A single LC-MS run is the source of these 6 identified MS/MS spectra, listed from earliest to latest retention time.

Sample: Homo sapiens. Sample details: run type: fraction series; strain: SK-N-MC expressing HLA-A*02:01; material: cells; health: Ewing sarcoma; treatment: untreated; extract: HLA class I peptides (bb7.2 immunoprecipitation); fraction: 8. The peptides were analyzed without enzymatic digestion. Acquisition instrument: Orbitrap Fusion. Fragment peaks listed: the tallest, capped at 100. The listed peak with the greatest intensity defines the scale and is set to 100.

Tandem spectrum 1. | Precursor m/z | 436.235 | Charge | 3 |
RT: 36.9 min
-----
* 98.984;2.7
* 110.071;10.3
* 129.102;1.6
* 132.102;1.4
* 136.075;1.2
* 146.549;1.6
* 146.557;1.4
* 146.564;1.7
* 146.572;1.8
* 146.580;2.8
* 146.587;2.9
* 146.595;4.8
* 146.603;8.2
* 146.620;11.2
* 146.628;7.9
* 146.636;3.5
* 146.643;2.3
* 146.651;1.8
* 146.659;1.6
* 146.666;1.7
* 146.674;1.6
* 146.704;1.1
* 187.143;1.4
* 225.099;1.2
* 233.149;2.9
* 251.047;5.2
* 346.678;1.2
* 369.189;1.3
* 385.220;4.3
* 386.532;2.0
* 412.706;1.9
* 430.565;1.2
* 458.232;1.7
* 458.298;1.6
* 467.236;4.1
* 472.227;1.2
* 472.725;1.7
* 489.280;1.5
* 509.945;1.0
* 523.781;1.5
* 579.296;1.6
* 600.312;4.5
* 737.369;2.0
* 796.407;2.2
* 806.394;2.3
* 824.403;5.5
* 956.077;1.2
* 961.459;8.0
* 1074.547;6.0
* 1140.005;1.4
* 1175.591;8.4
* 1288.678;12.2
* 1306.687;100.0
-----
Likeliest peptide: RLDSQHSHLTL
Confidence: 99%
Explained intensity: 62%
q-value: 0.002
Protein's organism: Homo sapiens
Measured neutral mass: 1305.683 Da
Matched peaks:
imm(H): 110.071
y1: 132.102
y2: 233.149
b6^2: 369.189
b3: 385.220
b7^2: 412.706
b8-H2O^2: 472.227
b8-NH3^2: 472.725
b10-H2O^2: 579.296
b5: 600.312
b6: 737.369
a7: 796.407
b7-H2O: 806.394
b7: 824.403
b8: 961.459
b9: 1074.547
b10: 1175.591
p: 1306.687

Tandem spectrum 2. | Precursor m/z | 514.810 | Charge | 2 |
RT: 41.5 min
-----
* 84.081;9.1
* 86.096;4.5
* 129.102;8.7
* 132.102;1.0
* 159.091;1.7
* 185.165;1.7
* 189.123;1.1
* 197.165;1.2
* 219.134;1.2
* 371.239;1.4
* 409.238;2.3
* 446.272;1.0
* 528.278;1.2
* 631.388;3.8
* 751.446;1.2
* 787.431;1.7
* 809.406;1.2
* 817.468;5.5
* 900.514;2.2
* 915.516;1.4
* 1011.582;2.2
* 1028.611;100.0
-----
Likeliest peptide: KLDNGKLAGL
Confidence: 90%
Explained intensity: 79%
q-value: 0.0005
Protein's organism: Homo sapiens
Measured neutral mass: 1027.605 Da
Matched peaks:
imm(K-NH3): 84.081
imm(L/I): 86.096
y1: 132.102
y2: 189.123
b5: 528.278
b7-H2O: 751.446
y8: 787.431
y9: 900.514
p: 1028.611

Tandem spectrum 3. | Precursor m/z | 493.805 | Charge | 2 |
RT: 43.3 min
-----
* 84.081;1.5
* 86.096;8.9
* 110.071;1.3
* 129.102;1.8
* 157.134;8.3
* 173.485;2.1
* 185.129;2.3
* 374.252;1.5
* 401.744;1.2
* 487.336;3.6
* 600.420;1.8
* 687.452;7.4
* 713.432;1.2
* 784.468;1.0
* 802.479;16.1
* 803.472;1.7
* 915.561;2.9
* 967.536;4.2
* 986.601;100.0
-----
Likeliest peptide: ALDSIIRKA
Confidence: 99%
Explained intensity: 93%
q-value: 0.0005
Protein's organism: Homo sapiens
Measured neutral mass: 985.595 Da
Matched peaks:
imm(K-NH3): 84.081
imm(L/I): 86.096
a2: 157.134
b2: 185.129
y3: 374.252
y7^2: 401.744
y4: 487.336
y5: 600.420
y6: 687.452
y7-H2O: 784.468
y7: 802.479
y8: 915.561
p: 986.601

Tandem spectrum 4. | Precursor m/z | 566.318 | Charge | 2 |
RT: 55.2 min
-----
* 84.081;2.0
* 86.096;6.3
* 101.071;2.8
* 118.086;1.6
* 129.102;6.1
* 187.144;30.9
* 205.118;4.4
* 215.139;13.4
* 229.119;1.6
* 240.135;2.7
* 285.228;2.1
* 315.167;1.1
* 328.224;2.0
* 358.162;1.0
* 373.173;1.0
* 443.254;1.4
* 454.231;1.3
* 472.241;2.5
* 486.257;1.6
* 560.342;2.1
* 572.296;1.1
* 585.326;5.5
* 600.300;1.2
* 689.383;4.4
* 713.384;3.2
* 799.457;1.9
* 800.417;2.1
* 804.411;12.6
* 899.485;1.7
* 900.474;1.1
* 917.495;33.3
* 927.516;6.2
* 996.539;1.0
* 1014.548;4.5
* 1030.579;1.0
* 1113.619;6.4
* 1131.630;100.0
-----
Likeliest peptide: TLLDEKVQSV
Confidence: 99%
Explained intensity: 89%
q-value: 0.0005
Protein's organism: Homo sapiens
Measured neutral mass: 1130.621 Da
Matched peaks:
imm(K-NH3): 84.081
imm(L/I): 86.096
imm(Q): 101.071
y1: 118.086
a2: 187.144
y2: 205.118
b2: 215.139
internal-LD: 229.119
y3-H2O: 315.167
b3: 328.224
internal-LDE: 358.162
internal-DEK: 373.173
b4: 443.254
internal-DEKV: 472.241
internal-LDEK: 486.257
y5: 560.342
b5: 572.296
y6: 689.383
b7: 799.457
y7: 804.411
y8-H2O: 899.485
y8-NH3: 900.474
y8: 917.495
b8: 927.516
b9-H2O: 996.539
b9: 1014.548
y9: 1030.579
p: 1131.630

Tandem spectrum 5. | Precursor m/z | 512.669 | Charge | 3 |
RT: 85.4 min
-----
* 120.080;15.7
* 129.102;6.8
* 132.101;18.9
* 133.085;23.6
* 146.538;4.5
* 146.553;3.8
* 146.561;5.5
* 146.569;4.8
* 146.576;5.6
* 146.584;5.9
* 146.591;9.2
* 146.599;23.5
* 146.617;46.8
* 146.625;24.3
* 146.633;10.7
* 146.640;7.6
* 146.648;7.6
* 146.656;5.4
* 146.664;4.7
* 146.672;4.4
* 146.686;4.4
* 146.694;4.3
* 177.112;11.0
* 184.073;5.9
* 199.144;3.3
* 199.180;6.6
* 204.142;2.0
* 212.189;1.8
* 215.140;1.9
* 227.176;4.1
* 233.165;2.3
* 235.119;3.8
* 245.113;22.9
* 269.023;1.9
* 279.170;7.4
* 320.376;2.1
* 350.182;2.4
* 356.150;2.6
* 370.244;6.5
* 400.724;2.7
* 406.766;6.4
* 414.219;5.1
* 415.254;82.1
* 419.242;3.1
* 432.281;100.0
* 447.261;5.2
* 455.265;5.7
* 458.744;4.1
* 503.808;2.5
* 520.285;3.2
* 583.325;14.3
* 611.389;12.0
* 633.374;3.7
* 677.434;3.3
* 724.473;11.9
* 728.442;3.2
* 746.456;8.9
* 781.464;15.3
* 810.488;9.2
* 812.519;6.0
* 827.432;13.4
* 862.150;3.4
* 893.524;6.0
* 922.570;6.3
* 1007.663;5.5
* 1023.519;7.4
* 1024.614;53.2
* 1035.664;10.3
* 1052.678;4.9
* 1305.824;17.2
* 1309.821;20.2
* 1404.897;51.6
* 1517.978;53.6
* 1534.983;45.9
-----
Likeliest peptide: ILLRDLPTLKAAVI
Confidence: 99%
Explained intensity: 19%
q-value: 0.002
Protein's organism: Homo sapiens
Measured neutral mass: 1534.985 Da
Matched peaks:
y1: 132.101
a2: 199.180
b2: 227.176
y8^2: 406.766
b5: 611.389
b6: 724.473
y8: 812.519
b8: 922.570
a9: 1007.663
b9: 1035.664
b12: 1305.824
y12: 1309.821
b13: 1404.897

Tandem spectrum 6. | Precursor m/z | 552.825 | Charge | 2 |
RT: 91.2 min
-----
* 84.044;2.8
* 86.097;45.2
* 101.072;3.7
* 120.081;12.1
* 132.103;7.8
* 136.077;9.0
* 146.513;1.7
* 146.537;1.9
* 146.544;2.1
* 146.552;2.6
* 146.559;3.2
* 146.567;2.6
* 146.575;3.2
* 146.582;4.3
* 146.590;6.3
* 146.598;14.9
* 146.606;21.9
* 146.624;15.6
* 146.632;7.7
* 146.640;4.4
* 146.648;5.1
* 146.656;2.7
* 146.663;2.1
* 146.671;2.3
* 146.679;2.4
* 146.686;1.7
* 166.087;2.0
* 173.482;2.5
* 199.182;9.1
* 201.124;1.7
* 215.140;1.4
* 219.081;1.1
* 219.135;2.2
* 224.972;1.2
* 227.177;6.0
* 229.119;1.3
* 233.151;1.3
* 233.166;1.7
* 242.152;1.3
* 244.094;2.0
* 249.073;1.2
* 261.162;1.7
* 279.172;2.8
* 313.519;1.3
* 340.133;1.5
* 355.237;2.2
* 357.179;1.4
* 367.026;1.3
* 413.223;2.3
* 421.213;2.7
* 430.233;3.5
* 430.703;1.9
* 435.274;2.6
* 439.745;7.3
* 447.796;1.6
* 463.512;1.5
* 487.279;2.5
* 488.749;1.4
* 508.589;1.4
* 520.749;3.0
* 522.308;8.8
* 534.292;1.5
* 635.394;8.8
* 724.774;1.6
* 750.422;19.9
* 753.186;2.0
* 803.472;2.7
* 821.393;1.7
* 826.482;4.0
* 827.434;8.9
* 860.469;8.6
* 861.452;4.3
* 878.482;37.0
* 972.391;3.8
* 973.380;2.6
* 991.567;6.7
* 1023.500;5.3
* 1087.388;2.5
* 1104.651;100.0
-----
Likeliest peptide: ILQDLSRFL
Confidence: 99%
Explained intensity: 61%
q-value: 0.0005
Protein's organism: Homo sapiens
Measured neutral mass: 1103.635 Da
Matched peaks:
imm(Q-NH3): 84.044
imm(L/I): 86.097
imm(Q): 101.072
imm(F): 120.081
y1: 132.103
a2: 199.182
b2: 227.177
y2-H2O: 261.162
y2: 279.172
b3: 355.237
internal-LQD: 357.179
y3: 435.274
y7^2: 439.745
b8^2: 487.279
y4: 522.308
y5: 635.394
y6: 750.422
b7: 826.482
y7-H2O: 860.469
y7-NH3: 861.452
y7: 878.482
y8: 991.567
p: 1104.651